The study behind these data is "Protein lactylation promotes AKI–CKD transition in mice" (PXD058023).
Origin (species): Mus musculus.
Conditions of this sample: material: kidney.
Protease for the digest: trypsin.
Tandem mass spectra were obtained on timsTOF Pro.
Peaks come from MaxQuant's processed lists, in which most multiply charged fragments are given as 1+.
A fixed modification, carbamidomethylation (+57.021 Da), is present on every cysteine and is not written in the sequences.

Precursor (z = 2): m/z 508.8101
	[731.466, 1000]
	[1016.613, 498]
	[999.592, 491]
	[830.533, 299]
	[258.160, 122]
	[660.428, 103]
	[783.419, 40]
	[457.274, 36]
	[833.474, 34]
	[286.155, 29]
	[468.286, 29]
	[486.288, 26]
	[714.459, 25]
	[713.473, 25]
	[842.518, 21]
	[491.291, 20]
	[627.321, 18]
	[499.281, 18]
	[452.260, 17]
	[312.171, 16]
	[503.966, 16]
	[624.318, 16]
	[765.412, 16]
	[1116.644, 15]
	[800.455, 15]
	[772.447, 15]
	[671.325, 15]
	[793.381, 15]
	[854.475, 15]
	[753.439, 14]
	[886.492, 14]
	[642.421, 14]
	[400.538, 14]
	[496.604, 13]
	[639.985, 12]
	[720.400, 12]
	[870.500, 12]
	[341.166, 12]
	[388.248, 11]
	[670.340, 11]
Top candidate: WVAK[+86.0368]SLVK
How sure: weak
Alternatives: WVAKSLVK[+86.0368] [very weak]
Peak assignments, assuming the first: 258.160 a2+ | 286.155 b2+ | 486.288 int AK[+86.0368]SL | 642.421 y5-H2O+ | 660.428 y5+ | 731.466 y6+ | 830.533 y7+ | 842.518 a7+ | 870.500 b7+ | 1016.613 p+